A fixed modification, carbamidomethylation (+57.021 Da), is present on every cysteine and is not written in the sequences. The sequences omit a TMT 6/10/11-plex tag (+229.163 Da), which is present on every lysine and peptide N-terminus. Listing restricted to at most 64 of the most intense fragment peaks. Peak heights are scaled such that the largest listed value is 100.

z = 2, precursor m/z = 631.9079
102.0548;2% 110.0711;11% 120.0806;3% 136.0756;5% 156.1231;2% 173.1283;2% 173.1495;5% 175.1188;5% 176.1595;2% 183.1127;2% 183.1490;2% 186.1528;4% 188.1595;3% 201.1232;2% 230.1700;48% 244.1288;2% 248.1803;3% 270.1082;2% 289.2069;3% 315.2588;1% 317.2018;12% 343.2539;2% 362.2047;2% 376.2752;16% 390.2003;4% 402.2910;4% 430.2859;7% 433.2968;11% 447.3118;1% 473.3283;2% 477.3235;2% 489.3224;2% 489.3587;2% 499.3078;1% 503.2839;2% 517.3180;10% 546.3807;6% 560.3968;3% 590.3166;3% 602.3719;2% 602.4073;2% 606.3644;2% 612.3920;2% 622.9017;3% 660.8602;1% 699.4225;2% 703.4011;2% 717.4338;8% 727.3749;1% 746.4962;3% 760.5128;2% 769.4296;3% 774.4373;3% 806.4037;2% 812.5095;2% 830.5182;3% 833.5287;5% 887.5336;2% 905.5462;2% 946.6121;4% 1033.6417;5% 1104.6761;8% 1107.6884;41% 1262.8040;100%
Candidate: SLSLSLGK 98%
Elemental formula: C51[13C]8H105N11[15N]2O16; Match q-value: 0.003; Protein match: Isoform 1 of Immunoglobulin heavy constant gamma 4 (IGHG4, P01861-1); Residues: 320-327; Protein's organism: Homo sapiens
Fragment annotation: 230.1700 whole tag | 289.2069 a1 | 317.2018 b1 | 376.2752 y1 | 402.2910 a2 | 430.2859 b2 | 433.2968 y2 | 489.3224 a3 | 499.3078 b3-18 | 517.3180 b3 | 546.3807 y3 | 612.3920 b4-18 | 622.9017 precursor-18^2+ | 699.4225 b5-18 | 717.4338 b5 | 746.4962 y5 | 812.5095 b6-18 | 830.5182 b6 | 833.5287 y6 | 887.5336 b7 | 946.6121 y7 | 1262.8040 precursor

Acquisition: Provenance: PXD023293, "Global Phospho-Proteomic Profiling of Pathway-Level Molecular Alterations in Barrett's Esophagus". Sample organism: Homo sapiens. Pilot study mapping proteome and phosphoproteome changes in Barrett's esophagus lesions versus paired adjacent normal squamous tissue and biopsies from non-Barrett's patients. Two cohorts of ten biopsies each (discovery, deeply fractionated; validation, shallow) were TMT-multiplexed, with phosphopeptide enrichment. Experimental condition: material: esophageal biopsy; multiplexed: Barrett's esophagus, paired adjacent normal and non-Barrett's control biopsies. Peptides were produced with trypsin as the protease. Acquired on Q Exactive HF-X. These are deconvoluted peaks, so an ion of higher charge, the precursor included, can appear at its 1+ m/z.